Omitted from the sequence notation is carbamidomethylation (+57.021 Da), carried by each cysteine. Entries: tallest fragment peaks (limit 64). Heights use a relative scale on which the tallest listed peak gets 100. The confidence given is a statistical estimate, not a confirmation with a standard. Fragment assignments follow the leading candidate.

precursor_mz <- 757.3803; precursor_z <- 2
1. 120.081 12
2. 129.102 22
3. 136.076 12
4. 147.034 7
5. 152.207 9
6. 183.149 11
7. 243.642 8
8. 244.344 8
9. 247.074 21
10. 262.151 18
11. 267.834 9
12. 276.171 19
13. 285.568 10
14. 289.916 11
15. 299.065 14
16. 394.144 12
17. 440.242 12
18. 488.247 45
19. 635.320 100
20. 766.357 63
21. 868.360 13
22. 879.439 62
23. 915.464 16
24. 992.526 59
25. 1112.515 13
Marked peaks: 120.081 imm. F; 247.074 b2; 262.151 y2; 276.171 internal FK; 394.144 b3; 488.247 y4; 635.320 b5; 766.357 y6; 879.439 b7; 992.526 y8
Candidates, best first:
1) DMFKLLMFPESR (confident, 99%)
Modifications: none
Share of listed intensity explained: 70%
Backbone bonds with an ion: 8 of 11
Species: Homo sapiens
Measured neutral mass: 1512.746 Da
Order not shown by the fragments: D1-M2, P9-E10, S11-R12

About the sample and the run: The biological source of the sample is Homo sapiens. Digestion: trypsin. Precursors were fragmented using HCD.